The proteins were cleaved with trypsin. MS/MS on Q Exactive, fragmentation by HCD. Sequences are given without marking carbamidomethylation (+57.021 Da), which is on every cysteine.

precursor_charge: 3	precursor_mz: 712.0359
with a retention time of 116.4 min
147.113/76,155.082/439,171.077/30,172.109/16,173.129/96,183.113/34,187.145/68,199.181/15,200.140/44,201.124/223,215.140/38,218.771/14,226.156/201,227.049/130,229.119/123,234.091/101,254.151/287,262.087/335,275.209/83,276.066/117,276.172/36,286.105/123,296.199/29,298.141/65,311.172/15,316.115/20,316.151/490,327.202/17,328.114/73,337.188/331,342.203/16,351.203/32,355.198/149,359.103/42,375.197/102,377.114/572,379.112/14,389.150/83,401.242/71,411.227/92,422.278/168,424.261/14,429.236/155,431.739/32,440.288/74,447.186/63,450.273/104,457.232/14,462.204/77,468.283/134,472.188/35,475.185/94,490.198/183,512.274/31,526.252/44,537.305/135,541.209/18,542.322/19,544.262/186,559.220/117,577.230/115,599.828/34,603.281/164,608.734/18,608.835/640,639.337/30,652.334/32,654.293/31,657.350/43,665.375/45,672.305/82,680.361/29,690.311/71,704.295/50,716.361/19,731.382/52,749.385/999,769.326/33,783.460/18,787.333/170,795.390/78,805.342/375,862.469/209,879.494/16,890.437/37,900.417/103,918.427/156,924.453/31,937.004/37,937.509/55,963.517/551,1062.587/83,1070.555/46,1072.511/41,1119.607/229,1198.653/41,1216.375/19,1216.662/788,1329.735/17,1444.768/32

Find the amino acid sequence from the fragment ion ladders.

The uncharged mass of the precursor at m/z 712.0359 (3+) is 2133.086 Da.

y ions in order from the C-terminus, measured from water plus a proton (19.018):
y1 147.113: +128.095 = K
y2 275.209: +128.096 = K
y3 422.278: +147.069 = F
y4 537.305: +115.027 = D
y5 652.334: +115.029 = D
y6 749.385: +97.051 = P
y7 862.469: +113.084 = L/I
y8 963.517: +101.048 = T
y9 1062.587: +99.070 = V
y10 1119.607: +57.020 = G
y11 1216.662: +97.055 = P
y12 1329.735: +113.073 = L/I
y13 1444.768: +115.033 = D
Remainder from the last y ion to MH+: 689.33 = a gap (residues unknown)

The b series is read from the N-terminus and starts from a proton (1.007):
b2 262.087: +261.080 = a gap, perhaps C(+57.02) + T, or M(+15.99) + N
b3 377.114: +115.027 = D
b4 490.198: +113.084 = L/I
b5 577.230: +87.032 = S
b6 690.311: +113.081 = L/I
b7 805.342: +115.031 = D
b8 918.427: +113.085 = L/I
b10 1072.511: +154.084 = a gap, perhaps G + P

What the steps support is [gap 261.080]DLSLDLPGVTLPDDFKK; they leave the rest open. Mass does not tell L from I, so L stands for either.

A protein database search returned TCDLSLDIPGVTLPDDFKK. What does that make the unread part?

The gap of 261.080 is TC[Carbamidomethyl], calculated 261.078.
The whole peptide comes to 2133.066 Da, against 2133.086 measured.

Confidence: secure
Annotation: y6 = 749.39; y11 = 1216.66; y11²⁺ = 608.84; b3 = 377.11; y8 = 963.52; int. DLS = 316.15; int. PG = 155.08; b7 = 805.34; b2 = 262.09; int. PGV = 254.15; y10 = 1119.61; int. LS = 201.12; y7 = 862.47; b4 = 490.20; b7-H2O = 787.33; y3 = 422.28; int. PDDFK = 603.28; b8 = 918.43; int. DLSL = 429.24; int. PGVT = 355.20; y4 = 537.31; int. PGVTL = 468.28; int. DL = 229.12; int. CD = 276.07; b5-H2O = 559.22; b5 = 577.23; b8-H2O = 900.42; y6²⁺ = 375.20; a2 = 234.09; int. LS-CO = 173.13; int. PDDF = 475.19; y2 = 275.21; y9 = 1062.59; int. CDL = 389.15; b6-H2O = 672.31; a4 = 462.20; y1 = 147.11; int. PDD = 328.11; b6 = 690.31; int. TL-CO = 187.15; int. DLS-H2O = 298.14; y17²⁺ M+1 = 937.51; y6-H2O = 731.38; y12²⁺ = 665.38; b3-H2O = 359.10; y11-H2O = 1198.65; b10 = 1072.51; int. TL = 215.14; y17²⁺ = 937.00; a8 = 890.44; int. FK = 276.17; b4-H2O = 472.19; int. LS-H2O = 183.11; y11-H2O²⁺ = 599.83; y5 = 652.33; y7²⁺ = 431.74; y13 = 1444.77; y12 = 1329.74; int. LDI = 342.20; y16²⁺ = 879.49